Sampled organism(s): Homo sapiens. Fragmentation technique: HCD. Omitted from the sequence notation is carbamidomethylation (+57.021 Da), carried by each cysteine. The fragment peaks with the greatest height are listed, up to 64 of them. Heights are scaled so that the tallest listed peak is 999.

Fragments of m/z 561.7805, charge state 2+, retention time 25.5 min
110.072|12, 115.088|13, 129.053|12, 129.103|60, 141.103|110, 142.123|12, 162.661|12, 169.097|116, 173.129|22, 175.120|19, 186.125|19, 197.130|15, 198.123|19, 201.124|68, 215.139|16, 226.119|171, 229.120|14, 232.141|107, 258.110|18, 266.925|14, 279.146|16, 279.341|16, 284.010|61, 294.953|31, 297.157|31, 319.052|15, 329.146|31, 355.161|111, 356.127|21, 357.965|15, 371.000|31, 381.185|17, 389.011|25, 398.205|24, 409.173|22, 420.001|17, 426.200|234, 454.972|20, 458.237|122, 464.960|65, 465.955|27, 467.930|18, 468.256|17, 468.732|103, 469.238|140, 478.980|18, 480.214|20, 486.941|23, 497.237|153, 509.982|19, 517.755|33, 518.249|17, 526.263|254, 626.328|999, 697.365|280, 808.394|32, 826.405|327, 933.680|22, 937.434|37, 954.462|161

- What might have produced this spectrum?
  APQEAPAPEGR
Confidence: confident
Next best: none close

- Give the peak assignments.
  175.120 = y1, 232.141 = y2, 458.237 = y4, 626.328 = y6, 697.365 = y7, 826.405 = y8, 954.462 = y9, 526.263 = y10^2, 169.097 = b2, 297.157 = b3, 426.200 = b4, 497.237 = b5, 808.394 = y8-18, 937.434 = y9-17, 468.732 = y9-18^2, 517.755 = y10-17^2, 279.146 = b3-18, 409.173 = b4-17, 480.214 = b5-17, 141.103 = a2, 398.205 = a4, 469.238 = a5, 198.123 = int PQ-28, 226.119 = int PQ, 258.110 = int QE, 329.146 = int QEA, 355.161 = int PQE

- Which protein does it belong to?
  Zinc finger protein 428 (ZNF428, Q96B54), residues 119 to 129.

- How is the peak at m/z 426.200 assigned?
  For m/z 426.200, the assignment is b4: the first 4 residues (APQE), charge 1+.

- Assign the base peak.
  At m/z 626.328 the ion is y6, which denotes the last 6 residues (PAPEGR), charge 1+.